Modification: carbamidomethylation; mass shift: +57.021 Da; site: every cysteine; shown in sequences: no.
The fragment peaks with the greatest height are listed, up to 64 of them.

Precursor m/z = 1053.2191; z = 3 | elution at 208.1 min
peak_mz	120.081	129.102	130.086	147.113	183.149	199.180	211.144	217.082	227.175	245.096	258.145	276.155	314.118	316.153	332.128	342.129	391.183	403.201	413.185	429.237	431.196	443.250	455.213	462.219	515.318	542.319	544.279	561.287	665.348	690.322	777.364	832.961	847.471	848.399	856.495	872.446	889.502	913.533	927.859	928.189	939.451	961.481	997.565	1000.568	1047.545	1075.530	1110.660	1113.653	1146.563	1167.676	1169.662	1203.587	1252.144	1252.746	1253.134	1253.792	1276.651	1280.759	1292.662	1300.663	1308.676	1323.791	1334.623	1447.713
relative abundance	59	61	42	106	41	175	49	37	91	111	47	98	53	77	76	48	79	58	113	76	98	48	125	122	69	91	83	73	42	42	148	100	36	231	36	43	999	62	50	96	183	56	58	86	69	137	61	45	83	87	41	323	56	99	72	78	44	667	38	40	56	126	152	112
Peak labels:
y1 +K	147.113
y2 +E	276.155
y3 +D	391.183
y4 +A	462.219
y5 +V	561.287
y7 +SE	777.364
y8 +A	848.399
y9 +I	961.481
y10 +N	1075.530
y11 +A	1146.563
y12 +G	1203.587
y13 +M	1334.623
y14 +L	1447.713
y18++	939.451
y24++	1252.144
y25++ +I	1308.676
b2 +LI	227.175
b4 +SE	443.250
b5 +V	542.319
b9	997.565
b10 +L	1110.660
b11 +G	1167.676
b12 +I	1280.759
y1-H2O	129.102
y1-NH3	130.086
y2-H2O	258.145
b16-NH3++	847.471
a2	199.180
p-NH3+++	1047.545
internal-IP-CO	183.149
internal-IP	211.144
internal-SE	217.082
internal-PM[+15.9949]	245.096
internal-PM[+15.9949]S-H2O	314.118
internal-SEV	316.153
internal-PM[+15.9949]S	332.128
internal-ISEV	429.237
internal-PM[+15.9949]SV	431.196
internal-PM[+15.9949]SVL	544.279
Leading candidate: LISEVIGERLGIPM[+15.9949]SVLMGANIASEVADEK, secure
Molecular formula: C136H233N35O46S2
Explained intensity: 62%
Backbone bonds with an ion: 21 of 29
Observed mass: 3156.635 Da
Order not fixed by the main ion series: S3-E4, G7-R9, P13-V16, S24-E25

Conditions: This one is from Homo sapiens. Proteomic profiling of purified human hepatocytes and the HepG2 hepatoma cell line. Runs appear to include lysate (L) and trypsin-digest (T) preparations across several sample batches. Experimental condition: method: Q Exactive, LC-MS/MS. Peptides were produced with trypsin as the protease. Peptide fragmentation: HCD.